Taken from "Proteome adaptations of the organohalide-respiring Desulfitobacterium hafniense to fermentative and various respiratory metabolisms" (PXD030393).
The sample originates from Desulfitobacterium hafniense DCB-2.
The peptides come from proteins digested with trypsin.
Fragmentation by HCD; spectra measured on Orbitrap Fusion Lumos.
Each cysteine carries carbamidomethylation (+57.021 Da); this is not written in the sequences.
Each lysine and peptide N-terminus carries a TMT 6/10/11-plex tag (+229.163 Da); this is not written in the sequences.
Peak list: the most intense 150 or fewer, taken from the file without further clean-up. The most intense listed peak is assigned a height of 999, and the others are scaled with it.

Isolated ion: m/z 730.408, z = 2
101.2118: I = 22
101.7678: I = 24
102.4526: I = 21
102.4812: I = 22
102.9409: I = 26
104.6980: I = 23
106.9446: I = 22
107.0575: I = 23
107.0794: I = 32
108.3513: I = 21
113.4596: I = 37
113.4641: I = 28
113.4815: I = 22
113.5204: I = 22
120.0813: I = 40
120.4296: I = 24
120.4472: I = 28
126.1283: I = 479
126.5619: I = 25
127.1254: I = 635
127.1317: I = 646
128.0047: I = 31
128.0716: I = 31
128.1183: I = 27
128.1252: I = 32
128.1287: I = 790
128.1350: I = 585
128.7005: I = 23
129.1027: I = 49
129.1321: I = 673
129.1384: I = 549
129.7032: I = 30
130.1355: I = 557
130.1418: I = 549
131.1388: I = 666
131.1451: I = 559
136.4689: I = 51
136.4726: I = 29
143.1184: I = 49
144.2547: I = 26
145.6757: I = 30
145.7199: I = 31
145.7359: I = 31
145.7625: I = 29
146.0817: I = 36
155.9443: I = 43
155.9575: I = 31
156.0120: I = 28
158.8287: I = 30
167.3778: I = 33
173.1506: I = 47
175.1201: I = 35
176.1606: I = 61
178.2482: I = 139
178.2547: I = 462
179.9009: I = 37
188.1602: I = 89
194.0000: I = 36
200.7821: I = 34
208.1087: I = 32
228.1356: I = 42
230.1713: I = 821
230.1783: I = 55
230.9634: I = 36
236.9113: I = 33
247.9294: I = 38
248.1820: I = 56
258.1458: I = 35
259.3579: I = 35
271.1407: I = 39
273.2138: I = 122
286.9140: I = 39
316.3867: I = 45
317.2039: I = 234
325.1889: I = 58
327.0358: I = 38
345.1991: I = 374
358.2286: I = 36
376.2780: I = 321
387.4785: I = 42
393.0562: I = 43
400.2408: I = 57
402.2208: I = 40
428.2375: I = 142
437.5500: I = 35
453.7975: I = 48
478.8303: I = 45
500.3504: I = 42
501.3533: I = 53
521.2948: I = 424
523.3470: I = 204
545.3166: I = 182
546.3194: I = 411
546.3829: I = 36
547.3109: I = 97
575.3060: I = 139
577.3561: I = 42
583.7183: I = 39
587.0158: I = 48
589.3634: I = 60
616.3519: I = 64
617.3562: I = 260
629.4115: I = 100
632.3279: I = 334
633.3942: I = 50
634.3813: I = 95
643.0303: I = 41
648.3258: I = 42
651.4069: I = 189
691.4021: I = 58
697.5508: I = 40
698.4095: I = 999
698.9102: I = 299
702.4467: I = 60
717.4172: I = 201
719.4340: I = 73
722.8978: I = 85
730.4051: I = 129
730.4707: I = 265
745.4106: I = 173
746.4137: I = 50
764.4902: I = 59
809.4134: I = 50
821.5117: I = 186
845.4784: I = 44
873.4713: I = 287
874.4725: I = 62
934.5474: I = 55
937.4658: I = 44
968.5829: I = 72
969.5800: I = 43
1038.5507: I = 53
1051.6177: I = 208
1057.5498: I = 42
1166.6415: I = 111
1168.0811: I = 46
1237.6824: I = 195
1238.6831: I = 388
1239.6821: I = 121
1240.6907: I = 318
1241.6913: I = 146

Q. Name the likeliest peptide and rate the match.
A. DM(ox)FGIQFK
Chance of being right: 99%
Other contenders: nothing close

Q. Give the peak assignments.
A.
120.0813,imm(F)
126.1283,reporter ion
127.1254,reporter ion
127.1317,reporter ion
128.1252,reporter ion
128.1287,reporter ion
128.1350,reporter ion
129.1321,reporter ion
129.1384,reporter ion
130.1355,reporter ion
130.1418,reporter ion
131.1388,reporter ion
131.1451,reporter ion
230.1713,cleaved tag
317.2039,a1
345.1991,b1
376.2780,y1
428.2375,b2-CH4SO
523.3470,y2
575.3060,b3-CH4SO
632.3279,b4-CH4SO
633.3942,y3-H2O
634.3813,y3-NH3
651.4069,y3
698.4095,p-CH4SO(2+)
698.9102,p-CH4SO(2+) M+1
730.4051,p(2+)
745.4106,b5-CH4SO
746.4137,b5-CH4SO M+1
764.4902,y4
809.4134,b5
821.5117,y5
873.4713,b6-CH4SO
874.4725,b6-CH4SO M+1
937.4658,b6
968.5829,y6
969.5800,y6 M+1
1051.6177,y7-CH4SO

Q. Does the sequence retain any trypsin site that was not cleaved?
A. No missed cleavages.

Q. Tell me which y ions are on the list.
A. y1, y2, y3, y4, y5 and y6.

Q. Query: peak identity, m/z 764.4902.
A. The ion at m/z 764.4902 is y4, corresponding to the last 4 residues (IQFK), charge 1+.

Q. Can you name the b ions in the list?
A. b1, b5 and b6.